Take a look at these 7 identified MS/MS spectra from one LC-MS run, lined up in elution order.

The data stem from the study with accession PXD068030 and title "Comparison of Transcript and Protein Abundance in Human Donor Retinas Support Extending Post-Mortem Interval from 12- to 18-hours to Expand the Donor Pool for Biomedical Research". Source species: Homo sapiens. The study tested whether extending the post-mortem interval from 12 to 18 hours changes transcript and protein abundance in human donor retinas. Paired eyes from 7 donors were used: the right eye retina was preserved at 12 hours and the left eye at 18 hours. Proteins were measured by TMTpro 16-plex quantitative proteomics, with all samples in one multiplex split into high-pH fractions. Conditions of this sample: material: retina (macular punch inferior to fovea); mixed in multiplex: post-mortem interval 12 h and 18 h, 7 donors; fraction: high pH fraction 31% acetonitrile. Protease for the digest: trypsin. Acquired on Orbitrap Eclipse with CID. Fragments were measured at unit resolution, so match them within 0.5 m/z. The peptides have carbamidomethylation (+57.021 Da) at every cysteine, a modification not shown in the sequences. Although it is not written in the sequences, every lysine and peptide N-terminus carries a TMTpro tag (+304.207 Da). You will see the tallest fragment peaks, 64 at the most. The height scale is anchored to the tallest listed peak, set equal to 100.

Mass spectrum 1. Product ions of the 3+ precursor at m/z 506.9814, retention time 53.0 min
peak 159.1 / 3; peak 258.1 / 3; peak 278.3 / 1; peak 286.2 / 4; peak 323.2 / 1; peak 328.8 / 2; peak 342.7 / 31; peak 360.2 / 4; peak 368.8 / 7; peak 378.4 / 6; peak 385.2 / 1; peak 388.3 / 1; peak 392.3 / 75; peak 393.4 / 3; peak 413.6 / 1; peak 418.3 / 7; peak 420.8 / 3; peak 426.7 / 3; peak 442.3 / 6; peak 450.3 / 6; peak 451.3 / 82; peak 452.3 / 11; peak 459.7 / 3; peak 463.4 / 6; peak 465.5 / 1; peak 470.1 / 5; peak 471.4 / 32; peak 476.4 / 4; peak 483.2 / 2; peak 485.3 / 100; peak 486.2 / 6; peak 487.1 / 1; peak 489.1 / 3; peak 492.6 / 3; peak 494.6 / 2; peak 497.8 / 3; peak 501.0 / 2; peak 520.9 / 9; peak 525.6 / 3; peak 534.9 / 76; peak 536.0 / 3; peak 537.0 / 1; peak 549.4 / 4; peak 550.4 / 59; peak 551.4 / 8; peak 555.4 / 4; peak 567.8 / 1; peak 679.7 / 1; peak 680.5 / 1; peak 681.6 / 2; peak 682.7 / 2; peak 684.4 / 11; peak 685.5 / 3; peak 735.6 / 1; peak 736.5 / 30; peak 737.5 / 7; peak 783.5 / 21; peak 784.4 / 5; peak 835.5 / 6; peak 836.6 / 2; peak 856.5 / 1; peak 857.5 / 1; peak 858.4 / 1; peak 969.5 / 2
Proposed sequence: HIEVWVK
Certainty: high
Elemental formula: C60[13C]14H117N13[15N]4O16; Error: +0.6 ppm
Peaks accounted for:
immonium W 159.1
b3²⁺ 342.7
y3²⁺ 368.8
b4²⁺ 392.3
y4²⁺ 418.3
b1 442.3
y1 451.3
y1 iso1 452.3
b5²⁺ 485.3
b6²⁺ 534.9
y2 550.4
y2 iso1 551.4
b2 555.4
b3 684.4
b3 iso1 685.5
y3 736.5
y3 iso1 737.5
b4 783.5
b4 iso1 784.4
y4 835.5
y4 iso1 836.6
b5 969.5

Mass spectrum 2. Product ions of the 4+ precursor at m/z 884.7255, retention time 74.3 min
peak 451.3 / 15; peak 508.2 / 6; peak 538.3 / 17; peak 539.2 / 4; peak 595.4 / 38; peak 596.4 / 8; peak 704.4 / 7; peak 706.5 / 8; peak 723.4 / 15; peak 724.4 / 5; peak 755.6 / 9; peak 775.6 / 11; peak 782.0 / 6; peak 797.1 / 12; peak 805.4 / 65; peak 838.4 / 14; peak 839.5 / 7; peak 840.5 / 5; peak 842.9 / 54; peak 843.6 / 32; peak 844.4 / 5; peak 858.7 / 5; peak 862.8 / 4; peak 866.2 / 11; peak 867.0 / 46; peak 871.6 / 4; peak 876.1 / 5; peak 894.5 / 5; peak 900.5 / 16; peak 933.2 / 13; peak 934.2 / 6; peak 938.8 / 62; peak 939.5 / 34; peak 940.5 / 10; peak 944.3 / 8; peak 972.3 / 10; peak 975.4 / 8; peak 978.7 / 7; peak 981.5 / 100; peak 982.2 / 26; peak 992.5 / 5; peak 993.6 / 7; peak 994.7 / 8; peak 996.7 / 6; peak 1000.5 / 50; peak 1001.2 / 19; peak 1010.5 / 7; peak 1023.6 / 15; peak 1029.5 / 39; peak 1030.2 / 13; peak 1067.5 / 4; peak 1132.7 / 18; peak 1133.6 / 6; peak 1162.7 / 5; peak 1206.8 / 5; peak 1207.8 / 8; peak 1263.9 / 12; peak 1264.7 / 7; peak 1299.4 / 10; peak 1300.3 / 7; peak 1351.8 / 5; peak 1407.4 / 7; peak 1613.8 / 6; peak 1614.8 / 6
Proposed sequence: VANDNAPEHALRPGFLSTFALATDQGSK
Certainty: fairly high
Elemental formula: C144[13C]14H249N39[15N]4O48; Error: +0.4 ppm
Peaks accounted for:
y1 451.3
y2 538.3
y2 iso1 539.2
y3 595.4
y3 iso1 596.4
b4 704.4
y4-NH3 706.5
y4 723.4
y4 iso1 724.4
b12²⁺ 797.1
b20³⁺ 805.4
y5 838.4
y5 iso1 839.5
b21³⁺ 842.9
b23³⁺ 900.5
y6 939.5
y6 iso1 940.5
y16²⁺ 972.3
b25³⁺ 981.5
y7-H2O 992.5
b26³⁺ 1000.5
y7 1010.5
b27³⁺ 1029.5
b19-H2O²⁺ 1162.7
b21²⁺ 1263.9
b22²⁺ 1299.4
b24²⁺ 1407.4

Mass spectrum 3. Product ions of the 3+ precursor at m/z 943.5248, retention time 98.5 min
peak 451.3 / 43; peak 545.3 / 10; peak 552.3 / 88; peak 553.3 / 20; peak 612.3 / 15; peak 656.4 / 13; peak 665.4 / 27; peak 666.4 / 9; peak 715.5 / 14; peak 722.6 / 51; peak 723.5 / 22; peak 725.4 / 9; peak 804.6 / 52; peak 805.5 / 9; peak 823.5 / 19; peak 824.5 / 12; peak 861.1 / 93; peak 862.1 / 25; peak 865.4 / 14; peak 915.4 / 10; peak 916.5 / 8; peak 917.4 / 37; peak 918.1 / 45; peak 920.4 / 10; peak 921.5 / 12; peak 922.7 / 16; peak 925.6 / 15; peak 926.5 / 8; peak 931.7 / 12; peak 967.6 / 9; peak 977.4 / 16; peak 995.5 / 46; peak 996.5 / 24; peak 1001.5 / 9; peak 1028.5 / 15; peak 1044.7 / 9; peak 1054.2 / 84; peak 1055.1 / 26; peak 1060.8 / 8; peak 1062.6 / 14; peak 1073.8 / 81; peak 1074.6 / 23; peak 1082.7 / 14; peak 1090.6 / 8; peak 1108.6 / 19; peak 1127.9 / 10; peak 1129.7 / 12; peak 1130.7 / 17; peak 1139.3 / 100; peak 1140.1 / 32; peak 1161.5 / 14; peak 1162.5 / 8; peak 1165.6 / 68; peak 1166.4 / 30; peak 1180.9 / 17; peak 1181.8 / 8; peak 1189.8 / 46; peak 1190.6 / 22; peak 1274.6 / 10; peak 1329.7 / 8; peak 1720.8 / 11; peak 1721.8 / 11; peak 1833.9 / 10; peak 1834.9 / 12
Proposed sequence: IQVGYYTSLDYIIGDTGITK
Certainty: high
Elemental formula: C118[13C]14H208N24[15N]4O39; Error: +0.7 ppm
Peaks accounted for:
y1 451.3
y2 552.3
y2 iso1 553.3
y3 665.4
y3 iso1 666.4
y4 722.6
y4 iso1 723.5
b11²⁺ 804.6
y5 823.5
y5 iso1 824.5
b12²⁺ 861.1
b5 865.4
b13²⁺ 917.4
y6-H2O 920.4
y6-NH3 921.5
y7 995.5
y7 iso1 996.5
b6 1028.5
b16²⁺ 1054.2
b17-H2O²⁺ 1073.8
b17²⁺ 1082.7
y8-H2O 1090.6
y8 1108.6
b7 1129.7
b18²⁺ 1139.3
b19²⁺ 1189.8
b9 1329.7
b12 1720.8
b12 iso1 1721.8
b13 1833.9
b13 iso1 1834.9

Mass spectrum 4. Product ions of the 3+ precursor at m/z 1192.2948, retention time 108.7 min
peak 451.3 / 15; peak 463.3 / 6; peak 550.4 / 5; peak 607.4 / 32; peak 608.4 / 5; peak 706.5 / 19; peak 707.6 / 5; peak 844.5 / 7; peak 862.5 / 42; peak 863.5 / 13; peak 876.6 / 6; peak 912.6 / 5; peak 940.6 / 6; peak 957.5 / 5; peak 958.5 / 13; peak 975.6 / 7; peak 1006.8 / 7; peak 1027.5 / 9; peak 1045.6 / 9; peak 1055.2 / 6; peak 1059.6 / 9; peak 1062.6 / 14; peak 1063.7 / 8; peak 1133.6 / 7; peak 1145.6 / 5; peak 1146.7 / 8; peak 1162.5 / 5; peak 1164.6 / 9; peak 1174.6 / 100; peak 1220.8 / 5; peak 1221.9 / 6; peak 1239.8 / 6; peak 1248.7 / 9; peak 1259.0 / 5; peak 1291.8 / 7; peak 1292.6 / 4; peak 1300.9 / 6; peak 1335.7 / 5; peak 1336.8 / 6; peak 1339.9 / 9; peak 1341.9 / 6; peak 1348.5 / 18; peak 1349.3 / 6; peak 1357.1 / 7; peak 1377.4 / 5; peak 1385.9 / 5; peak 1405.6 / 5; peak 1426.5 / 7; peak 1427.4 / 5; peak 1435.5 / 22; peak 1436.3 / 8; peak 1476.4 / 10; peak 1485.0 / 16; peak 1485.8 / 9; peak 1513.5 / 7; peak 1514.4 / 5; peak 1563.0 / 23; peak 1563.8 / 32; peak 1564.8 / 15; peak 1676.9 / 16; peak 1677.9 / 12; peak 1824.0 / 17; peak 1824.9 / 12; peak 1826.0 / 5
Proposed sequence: ASPGNLSQFEDILFGNNDMSASIGVVGVK
Certainty: high
Elemental formula: C145[13C]14H254N36[15N]4O50S; Error: -0.2 ppm
Peaks accounted for:
y1 451.3
b2 463.3
y2 550.4
y3 607.4
y3 iso1 608.4
y4 706.5
y4 iso1 707.6
b6 844.5
y6 862.5
y6 iso1 863.5
y15²⁺ 876.6
b14²⁺ 912.6
y7 975.6
y17²⁺ 1006.8
y8-NH3 1045.6
b17²⁺ 1055.2
b8 1059.6
y8 1062.6
y8 iso1 1063.7
y9 1133.6
y10 1220.8
b22-H2O²⁺ 1291.8
b10 1335.7
b10 iso1 1336.8
b24²⁺ 1385.9
b25²⁺ 1435.5
b26²⁺ 1485.0
b27²⁺ 1513.5
b28²⁺ 1563.0
b12 1563.8
b12 iso1 1564.8
b13 1676.9
b13 iso1 1677.9
b14 1824.0
b14 iso1 1824.9

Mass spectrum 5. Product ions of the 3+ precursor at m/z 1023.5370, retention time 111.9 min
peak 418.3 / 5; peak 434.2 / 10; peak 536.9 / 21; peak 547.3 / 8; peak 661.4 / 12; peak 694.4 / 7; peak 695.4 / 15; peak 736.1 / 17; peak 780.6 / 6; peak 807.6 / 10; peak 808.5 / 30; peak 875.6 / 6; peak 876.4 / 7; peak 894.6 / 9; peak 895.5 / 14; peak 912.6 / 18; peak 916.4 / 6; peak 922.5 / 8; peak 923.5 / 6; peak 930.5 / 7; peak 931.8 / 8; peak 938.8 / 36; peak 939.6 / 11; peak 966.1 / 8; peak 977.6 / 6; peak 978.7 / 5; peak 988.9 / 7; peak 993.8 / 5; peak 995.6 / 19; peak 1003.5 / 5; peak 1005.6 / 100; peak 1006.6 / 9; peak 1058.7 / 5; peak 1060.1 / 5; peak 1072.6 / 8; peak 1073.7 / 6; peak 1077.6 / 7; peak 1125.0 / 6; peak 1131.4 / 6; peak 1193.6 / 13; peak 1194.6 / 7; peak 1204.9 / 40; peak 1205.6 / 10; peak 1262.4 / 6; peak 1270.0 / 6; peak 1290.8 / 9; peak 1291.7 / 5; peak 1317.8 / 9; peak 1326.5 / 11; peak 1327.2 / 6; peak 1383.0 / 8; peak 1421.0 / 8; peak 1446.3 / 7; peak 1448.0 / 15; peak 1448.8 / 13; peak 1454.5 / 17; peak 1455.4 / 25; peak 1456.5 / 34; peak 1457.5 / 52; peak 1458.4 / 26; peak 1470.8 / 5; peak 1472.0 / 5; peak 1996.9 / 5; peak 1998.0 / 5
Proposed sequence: LQDFNVGDYIEAVLDRNLAENISR
Certainty: high
Elemental formula: C128[13C]7H215N35[15N]2O44; Error: -0.2 ppm
Peaks accounted for:
b1 418.3
y9²⁺ 536.9
b3 661.4
y13²⁺ 736.1
b4 808.5
a5 894.6
y8 916.4
b5 922.5
b5 iso1 923.5
y16²⁺ 938.8
b6-H2O 1003.5
y9 1072.6
y9 iso1 1073.7
b17-H2O²⁺ 1125.0
y20²⁺ 1131.4
b8 1193.6
b8 iso1 1194.6
y21²⁺ 1204.9
y22²⁺ 1262.4
b20²⁺ 1290.8
y23²⁺ 1326.5
b23²⁺ 1448.0
y13 1470.8
y13 iso1 1472.0
b15 1996.9
b15 iso1 1998.0

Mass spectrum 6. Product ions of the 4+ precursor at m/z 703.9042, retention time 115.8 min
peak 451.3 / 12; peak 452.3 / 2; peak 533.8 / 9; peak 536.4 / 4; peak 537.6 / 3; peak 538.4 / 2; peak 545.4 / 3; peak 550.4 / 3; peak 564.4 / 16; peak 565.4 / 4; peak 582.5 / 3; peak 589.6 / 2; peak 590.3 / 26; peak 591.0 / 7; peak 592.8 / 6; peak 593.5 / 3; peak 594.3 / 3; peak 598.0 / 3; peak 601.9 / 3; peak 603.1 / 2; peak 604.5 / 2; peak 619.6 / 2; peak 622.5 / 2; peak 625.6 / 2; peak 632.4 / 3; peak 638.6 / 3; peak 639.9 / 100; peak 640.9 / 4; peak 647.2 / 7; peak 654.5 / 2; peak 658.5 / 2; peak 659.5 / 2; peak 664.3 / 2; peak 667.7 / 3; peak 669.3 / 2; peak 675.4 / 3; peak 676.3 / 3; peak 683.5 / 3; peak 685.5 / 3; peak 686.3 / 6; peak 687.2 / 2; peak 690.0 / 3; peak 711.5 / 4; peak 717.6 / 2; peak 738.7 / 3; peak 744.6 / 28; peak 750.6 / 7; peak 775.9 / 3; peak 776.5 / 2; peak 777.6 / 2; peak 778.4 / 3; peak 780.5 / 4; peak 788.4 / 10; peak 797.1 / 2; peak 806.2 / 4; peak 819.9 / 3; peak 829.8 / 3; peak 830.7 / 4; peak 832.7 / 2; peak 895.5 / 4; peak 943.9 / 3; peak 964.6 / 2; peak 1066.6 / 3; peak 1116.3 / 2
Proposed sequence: IQELEATLYNALQQETVIK
Certainty: fairly high
Elemental formula: C114[13C]14H212N26[15N]4O39; Error: -0.1 ppm
Peaks accounted for:
y1 451.3
y1 iso1 452.3
y2 564.4
y2 iso1 565.4
b3 675.4
b4 788.4

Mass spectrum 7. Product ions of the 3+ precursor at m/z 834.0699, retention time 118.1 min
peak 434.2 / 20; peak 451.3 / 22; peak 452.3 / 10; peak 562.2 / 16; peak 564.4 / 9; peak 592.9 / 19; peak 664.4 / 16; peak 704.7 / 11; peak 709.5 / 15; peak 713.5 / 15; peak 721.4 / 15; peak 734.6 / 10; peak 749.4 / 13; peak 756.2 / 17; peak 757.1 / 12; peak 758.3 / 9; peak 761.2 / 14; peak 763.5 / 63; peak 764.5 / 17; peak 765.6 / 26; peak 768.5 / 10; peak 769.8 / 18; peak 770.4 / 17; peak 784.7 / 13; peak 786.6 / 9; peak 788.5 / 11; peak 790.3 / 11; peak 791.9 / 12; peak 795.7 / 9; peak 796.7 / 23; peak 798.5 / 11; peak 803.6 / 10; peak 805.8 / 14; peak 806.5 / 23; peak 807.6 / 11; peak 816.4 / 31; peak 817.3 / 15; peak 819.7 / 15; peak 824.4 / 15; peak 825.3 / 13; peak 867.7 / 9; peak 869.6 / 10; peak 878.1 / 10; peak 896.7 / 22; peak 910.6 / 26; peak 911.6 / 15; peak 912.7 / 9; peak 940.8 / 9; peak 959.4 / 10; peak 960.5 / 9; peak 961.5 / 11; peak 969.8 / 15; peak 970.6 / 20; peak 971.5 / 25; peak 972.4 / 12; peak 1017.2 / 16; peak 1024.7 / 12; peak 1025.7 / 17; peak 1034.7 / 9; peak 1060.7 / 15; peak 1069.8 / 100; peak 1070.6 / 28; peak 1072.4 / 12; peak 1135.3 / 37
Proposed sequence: FVLVFNCDETFDFQAMGR
Certainty: high
Elemental formula: C107[13C]7H167N25[15N]2O32S2; Error: -0.3 ppm
Peaks accounted for:
y4 434.2
y5 562.2
b3 664.4
y6 709.5
b4 763.5
b4 iso1 764.5
b10²⁺ 765.6
y7 824.4
y14²⁺ 869.6
b12²⁺ 896.7
b5 910.6
b5 iso1 911.6
y8 971.5
y8 iso1 972.4
b6 1024.7
b15²⁺ 1069.8
b16²⁺ 1135.3